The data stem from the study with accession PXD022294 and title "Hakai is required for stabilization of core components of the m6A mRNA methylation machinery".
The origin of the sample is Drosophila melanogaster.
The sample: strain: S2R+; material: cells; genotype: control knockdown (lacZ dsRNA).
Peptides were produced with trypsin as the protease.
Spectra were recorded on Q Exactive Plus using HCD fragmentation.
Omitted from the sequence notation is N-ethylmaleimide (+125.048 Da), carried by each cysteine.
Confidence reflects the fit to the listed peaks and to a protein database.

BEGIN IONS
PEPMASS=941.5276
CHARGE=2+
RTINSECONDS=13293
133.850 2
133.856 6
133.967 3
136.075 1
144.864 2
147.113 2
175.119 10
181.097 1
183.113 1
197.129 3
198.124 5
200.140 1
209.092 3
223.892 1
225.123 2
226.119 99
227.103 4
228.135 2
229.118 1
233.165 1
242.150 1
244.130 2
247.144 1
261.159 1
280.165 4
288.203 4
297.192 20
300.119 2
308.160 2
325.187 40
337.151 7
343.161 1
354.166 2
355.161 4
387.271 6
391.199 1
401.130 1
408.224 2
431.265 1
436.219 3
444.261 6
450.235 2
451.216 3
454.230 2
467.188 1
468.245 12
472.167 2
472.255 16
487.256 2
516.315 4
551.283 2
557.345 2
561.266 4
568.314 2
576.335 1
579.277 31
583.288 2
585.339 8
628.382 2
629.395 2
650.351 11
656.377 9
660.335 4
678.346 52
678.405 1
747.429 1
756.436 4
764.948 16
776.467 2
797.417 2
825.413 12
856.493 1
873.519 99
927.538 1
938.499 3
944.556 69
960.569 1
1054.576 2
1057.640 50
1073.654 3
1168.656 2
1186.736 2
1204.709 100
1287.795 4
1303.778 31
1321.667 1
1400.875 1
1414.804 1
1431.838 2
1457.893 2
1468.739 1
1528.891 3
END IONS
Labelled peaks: [(175.12, "y1"), (288.20, "y2"), (387.27, "y3"), (516.32, "y4"), (629.40, "y5"), (776.47, "y6"), (873.52, "y7"), (944.56, "y8"), (1057.64, "y9"), (1204.71, "y10"), (1303.78, "y11"), (1431.84, "y12"), (1528.89, "y13"), (764.95, "y13++"), (225.12, "b2"), (354.17, "b3"), (451.22, "b4"), (579.28, "b5"), (678.35, "b6"), (825.41, "b7"), (938.50, "b8"), (856.49, "y7-NH3"), (927.54, "y8-NH3"), (1414.80, "y12-NH3"), (756.44, "y13-NH3++"), (561.27, "b5-H2O"), (660.34, "b6-H2O"), (197.13, "a2"), (551.28, "a5"), (650.35, "a6"), (797.42, "a7"), (198.12, "internal-PQ-CO"), (200.14, "internal-QV-CO"), (209.09, "internal-EP-H2O"), (226.12, "internal-PQ"), (227.10, "internal-EP"), (228.14, "internal-QV"), (229.12, "internal-EV"), (233.17, "internal-FL-CO"), (247.14, "internal-VF"), (261.16, "internal-FL"), (325.19, "internal-PQV"), (337.15, "internal-EPQ-H2O"), (355.16, "internal-EPQ"), (431.27, "internal-VFLA"), (454.23, "internal-EPQV"), (468.25, "internal-IEPQ"), (472.26, "internal-PQVF"), (487.26, "internal-PFLE"), (585.34, "internal-PQVFL"), (656.38, "internal-PQVFLA")]
Top hit: [Gln->pyro-Glu]-QIEPQVFLAPFLEVIR (0.99)
PTMs: cyclisation to pyroglutamate on the N-terminus | Explained intensity: 89% | Bonds covered: 14 of 15 | Protein: Golgi-specific brefeldin A-resistance guanine nucleotide exchange factor 1 (garz, A1Z8W8) | Position in protein: 60-75 | Organism: Drosophila melanogaster | Measured neutral mass: 1881.041 Da